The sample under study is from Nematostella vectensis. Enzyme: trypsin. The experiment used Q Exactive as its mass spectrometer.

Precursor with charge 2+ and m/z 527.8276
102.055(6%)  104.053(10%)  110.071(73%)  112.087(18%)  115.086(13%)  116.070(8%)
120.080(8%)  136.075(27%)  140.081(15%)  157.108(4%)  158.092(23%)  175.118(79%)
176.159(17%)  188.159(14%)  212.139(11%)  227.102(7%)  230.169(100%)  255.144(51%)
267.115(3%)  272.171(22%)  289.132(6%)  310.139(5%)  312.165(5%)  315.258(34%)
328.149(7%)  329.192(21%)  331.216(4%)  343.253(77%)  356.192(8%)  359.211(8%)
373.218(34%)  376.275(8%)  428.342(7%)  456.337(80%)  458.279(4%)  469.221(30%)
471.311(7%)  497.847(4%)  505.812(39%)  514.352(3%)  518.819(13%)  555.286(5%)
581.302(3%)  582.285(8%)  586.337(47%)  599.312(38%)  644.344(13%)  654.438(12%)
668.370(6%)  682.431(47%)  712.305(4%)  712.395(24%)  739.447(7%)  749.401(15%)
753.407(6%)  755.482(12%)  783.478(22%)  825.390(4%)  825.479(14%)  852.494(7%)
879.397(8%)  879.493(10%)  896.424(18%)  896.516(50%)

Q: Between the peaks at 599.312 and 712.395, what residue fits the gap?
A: The residue matching the gap of 113.083 is leucine or isoleucine (L/I), residue mass 113.084.

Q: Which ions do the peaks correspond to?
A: 102.055 -> imm. E | 112.087 -> imm. R-NH3 | 157.108 -> y1-H2O | 158.092 -> y1-NH3 | 175.118 -> y1 | 227.102 -> internal PE | 230.169 -> cleaved tag | 255.144 -> y2-NH3 | 272.171 -> y2 | 310.139 -> internal PET-H2O | 315.258 -> a1 | 328.149 -> internal PET | 343.253 -> b1 | 356.192 -> y3-NH3 | 373.218 -> y3 | 428.342 -> a2 | 456.337 -> b2 | 518.819 -> p-H2O 2+ | 581.302 -> y5-H2O | 582.285 -> y5-NH3 | 599.312 -> y5 | 654.438 -> a4 | 682.431 -> b4 | 712.395 -> y6 | 755.482 -> a5 | 783.478 -> b5

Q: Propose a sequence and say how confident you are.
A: (tmt)-LLPETPR
Est. probability: 0.98